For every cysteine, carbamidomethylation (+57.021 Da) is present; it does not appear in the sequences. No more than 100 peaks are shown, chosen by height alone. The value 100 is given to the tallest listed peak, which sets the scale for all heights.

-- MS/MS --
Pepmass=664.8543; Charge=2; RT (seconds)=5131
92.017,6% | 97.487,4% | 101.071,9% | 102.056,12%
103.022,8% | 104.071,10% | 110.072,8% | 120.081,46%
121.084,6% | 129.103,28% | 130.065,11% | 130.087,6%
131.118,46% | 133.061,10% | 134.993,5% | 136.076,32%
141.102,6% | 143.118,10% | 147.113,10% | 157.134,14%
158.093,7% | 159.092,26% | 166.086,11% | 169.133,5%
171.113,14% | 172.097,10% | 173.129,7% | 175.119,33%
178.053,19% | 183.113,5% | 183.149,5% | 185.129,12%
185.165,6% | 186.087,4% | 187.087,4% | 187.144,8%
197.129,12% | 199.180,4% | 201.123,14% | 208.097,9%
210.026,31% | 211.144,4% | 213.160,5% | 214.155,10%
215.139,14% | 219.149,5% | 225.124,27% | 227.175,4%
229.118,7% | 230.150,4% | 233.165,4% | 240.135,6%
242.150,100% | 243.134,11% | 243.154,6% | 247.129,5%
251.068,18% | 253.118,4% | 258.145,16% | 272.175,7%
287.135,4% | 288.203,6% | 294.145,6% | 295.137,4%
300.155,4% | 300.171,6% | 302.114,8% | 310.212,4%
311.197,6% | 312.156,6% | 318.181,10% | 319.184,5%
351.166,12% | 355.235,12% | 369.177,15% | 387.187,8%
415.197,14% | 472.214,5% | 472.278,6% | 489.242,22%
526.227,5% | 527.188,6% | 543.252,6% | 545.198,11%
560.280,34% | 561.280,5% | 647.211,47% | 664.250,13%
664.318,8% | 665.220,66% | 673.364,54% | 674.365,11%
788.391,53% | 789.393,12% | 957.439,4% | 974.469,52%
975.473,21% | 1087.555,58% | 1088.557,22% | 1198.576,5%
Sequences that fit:
- LQIWDIAGQER (confidence 0.50)
- LQLWDIAGQER (confidence 0.50)
Leucine and isoleucine cannot be told apart here.
Measured neutral mass: 1327.694 Da
Matched peaks (best match):
immonium Q 101.071
immonium E 102.056
IA-28 internal 157.134
y1-17 158.093
immonium W 159.092
y1 175.119
IA internal 185.129
GQ internal 186.087
DI-28 internal 201.123
a2 214.155
b2-17 225.124
DI internal 229.118
b2 242.150
b2 isotope 243.154
IW-28 internal 272.175
y2-17 287.135
DIA internal 300.155
IW internal 300.171
WD internal 302.114
b3 355.235
y3-17 415.197
y4-17 472.214
y4 489.242
y5-17 543.252
y5 560.280
y5 isotope 561.280
y6 673.364
y6 isotope 674.365
y7 788.391
y7 isotope 789.393
y8-17 957.439
y8 974.469
y8 isotope 975.473
y9 1087.555
y9 isotope 1088.557
y10-17 1198.576

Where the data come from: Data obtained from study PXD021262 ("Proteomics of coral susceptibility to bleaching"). Sample details: organism: Montipora capitata; material: coral tissue and skeletal matrix. Protein digestion was performed with trypsin. Spectra were acquired by HCD fragmentation; the instrument was Q Exactive.